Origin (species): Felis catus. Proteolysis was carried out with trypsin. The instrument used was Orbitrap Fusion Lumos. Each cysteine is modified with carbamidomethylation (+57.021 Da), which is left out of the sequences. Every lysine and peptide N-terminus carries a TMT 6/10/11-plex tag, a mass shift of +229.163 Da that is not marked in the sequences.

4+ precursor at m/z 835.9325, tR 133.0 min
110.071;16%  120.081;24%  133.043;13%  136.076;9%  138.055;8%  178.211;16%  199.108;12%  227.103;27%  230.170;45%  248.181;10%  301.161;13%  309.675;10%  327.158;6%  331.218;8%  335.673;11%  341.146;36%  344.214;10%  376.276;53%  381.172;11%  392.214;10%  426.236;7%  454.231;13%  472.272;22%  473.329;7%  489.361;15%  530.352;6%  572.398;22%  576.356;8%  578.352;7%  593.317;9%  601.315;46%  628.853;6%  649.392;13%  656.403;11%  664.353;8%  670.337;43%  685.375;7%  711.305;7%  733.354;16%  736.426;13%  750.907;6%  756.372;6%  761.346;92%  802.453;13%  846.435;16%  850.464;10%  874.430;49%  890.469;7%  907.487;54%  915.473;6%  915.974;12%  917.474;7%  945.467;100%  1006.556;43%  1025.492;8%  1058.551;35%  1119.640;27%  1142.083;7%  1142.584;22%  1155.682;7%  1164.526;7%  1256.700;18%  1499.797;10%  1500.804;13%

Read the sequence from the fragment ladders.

Precursor at m/z 835.9325 and 4+, hence neutral mass 3339.701 Da.

From a start of water plus a proton (19.018), the y ions read from the C-terminal end:
y1 376.276: +357.258 = K(+229.16)
y2 489.361: +113.085 = L/I
y3 649.392: +160.031 = C(+57.02)
y4 736.426: +87.034 = S
y5 850.464: +114.038 = N
y6 907.487: +57.023 = G
y7 1006.556: +99.069 = V
y8 1119.640: +113.084 = L/I
y9 1256.700: +137.060 = H
y11 1499.797: +243.097 = perhaps D + Q, or E + N, or G + W (order unknown)
Gap from the last y ion to MH+: 1840.91 = a stretch that the mass alone does not identify

b-ion series, N-terminus onward, starting at 1.007 (a proton):
b1 344.214: +343.207 = N with the terminal +229.16
b2 472.272: +128.058 = Q
b3 601.315: +129.043 = E
b4 761.346: +160.031 = C(+57.02)
b5 874.430: +113.084 = L/I
b6 945.467: +71.037 = A
b7 1058.551: +113.084 = L/I

Between the cleavages of b 1058.551 and y 1499.797, by the precursor mass: 783.37 = a stretch that the mass alone does not identify

Partial sequence: NQECLAL[783.37 Da][243.097 Da]HLVGNSCLK. L stands for leucine or isoleucine, which have the same mass.

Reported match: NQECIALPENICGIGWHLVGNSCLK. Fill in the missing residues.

783.37 Da is PENIC[Carbamidomethyl]GI, whose residues add up to 783.359.
243.097 Da is GW, whose residues add up to 243.101.
Calculated mass 3339.693 Da; observed 3339.701 Da.

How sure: 0.99
Peaks accounted for: 376.276 (y(1) +K); 489.361 (y(2) +L); 649.392 (y(3) +C); 736.426 (y(4) +S); 850.464 (y(5) +N); 907.487 (y(6) +G); 1006.556 (y(7) +V); 1119.640 (y(8) +L); 1256.700 (y(9) +H); 628.853 (y(9) 2+); 1499.797 (y(11) +GW); 915.473 (y(14) 2+ +CGI); 1142.083 (y(18) 2+); 344.214 (b(1) +N); 472.272 (b(2) +Q); 601.315 (b(3) +E); 761.346 (b(4) +C); 874.430 (b(5) +I); 945.467 (b(6) +A); 1058.551 (b(7) +L); 890.469 (y(6)-NH3); 733.354 (a(4)); 846.435 (a(5)); 917.474 (a(6)); 199.108 (internal PE-CO); 227.103 (internal PE); 341.146 (internal PEN); 454.231 (internal LPEN); 110.071 (immonium H); 133.043 (immonium C(cam)); 230.170 (whole tag); 915.974 (y(14) 2+ isotope); 1500.804 (y(11) isotope)